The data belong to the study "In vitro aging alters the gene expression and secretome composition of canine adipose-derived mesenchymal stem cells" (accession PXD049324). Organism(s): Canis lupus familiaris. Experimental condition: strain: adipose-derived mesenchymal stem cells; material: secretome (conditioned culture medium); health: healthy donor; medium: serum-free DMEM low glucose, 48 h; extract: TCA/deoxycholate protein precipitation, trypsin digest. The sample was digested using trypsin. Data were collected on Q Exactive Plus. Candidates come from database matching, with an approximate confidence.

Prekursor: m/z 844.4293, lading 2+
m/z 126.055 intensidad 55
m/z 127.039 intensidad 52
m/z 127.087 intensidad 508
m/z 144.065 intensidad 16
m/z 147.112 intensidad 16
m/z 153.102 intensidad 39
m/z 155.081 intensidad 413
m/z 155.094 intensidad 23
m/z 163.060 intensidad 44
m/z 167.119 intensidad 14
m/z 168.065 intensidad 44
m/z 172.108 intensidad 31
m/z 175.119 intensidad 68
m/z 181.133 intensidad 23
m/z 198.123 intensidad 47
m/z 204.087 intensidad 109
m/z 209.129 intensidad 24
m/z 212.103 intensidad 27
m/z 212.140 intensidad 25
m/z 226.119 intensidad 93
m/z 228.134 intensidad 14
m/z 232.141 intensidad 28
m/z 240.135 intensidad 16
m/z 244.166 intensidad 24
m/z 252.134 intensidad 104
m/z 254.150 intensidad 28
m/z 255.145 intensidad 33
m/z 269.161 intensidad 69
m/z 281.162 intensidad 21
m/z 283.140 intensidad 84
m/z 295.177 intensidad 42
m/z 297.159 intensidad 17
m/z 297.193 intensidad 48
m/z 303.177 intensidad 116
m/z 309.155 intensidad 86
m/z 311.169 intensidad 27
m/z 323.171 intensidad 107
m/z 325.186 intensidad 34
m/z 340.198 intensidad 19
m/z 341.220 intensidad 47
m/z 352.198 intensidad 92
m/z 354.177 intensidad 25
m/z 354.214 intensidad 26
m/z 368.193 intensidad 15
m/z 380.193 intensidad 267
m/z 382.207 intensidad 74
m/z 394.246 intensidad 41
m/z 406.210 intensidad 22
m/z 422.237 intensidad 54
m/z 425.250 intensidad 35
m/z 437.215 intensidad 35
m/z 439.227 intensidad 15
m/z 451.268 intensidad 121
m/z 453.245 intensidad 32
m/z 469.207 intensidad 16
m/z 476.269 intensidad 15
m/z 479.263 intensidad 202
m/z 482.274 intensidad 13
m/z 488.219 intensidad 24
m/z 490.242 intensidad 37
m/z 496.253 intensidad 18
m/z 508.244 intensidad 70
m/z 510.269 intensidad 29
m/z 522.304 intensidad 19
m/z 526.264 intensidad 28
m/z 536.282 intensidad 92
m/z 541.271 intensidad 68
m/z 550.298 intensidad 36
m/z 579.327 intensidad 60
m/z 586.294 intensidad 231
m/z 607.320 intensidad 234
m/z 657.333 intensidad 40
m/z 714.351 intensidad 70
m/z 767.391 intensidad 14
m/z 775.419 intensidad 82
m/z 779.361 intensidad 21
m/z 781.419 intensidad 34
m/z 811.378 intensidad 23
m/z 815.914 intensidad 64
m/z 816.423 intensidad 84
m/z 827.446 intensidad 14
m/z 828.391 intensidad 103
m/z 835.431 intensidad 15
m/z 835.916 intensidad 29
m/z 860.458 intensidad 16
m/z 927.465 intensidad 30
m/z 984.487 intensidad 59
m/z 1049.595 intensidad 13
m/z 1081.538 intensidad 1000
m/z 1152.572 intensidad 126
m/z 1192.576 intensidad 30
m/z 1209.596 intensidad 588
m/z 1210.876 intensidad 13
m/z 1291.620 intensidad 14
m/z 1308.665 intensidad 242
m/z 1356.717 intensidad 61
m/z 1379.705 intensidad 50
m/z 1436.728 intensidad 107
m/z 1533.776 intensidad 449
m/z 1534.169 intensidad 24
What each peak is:
1081.538	y12
1209.596	y14
127.087	a2
1533.776	y18
155.081	b2
380.193	b5
1308.665	y15
607.320	b8
586.294	y6
479.263	b6
1152.572	y13
451.268	a6
303.177	y3
1436.728	y17
323.171	int(PPGA)
252.134	b3
828.391	y9
226.119	int(PGA)
536.282	b7
352.198	a5
309.155	b4
816.423	y19++ 13C
283.140	int(GAPG)
382.207	int(PGAVG)
714.351	y8
541.271	y12++
175.119	y1
815.914	y19++
579.327	a8
984.487	y11
422.237	int(PPGAV)
1379.705	y16
657.333	y7
325.186	int(PGAV)
453.245	int(PGAVGA)
1192.576	y14-NH3
927.465	y10
835.916	parent-NH3++
232.141	y2
254.150	int(PGV)
281.162	a4
496.253	int(PGVNGA)
860.458	b11
368.193	int(PGVN)
835.431	parent-H2O++
228.134	int(GAV)
767.391	y18++
Sequences that fit:
- GPPGAVGAPGVNGAPGEAGR	99%
Mods: none
Formula: C71H114N24O24
Theoretical neutral mass: 1686.8438 Da
Bonds covered: 17 of 19
Precursor neutral mass: 1686.844 Da
Stretches of unproven order: P15-E17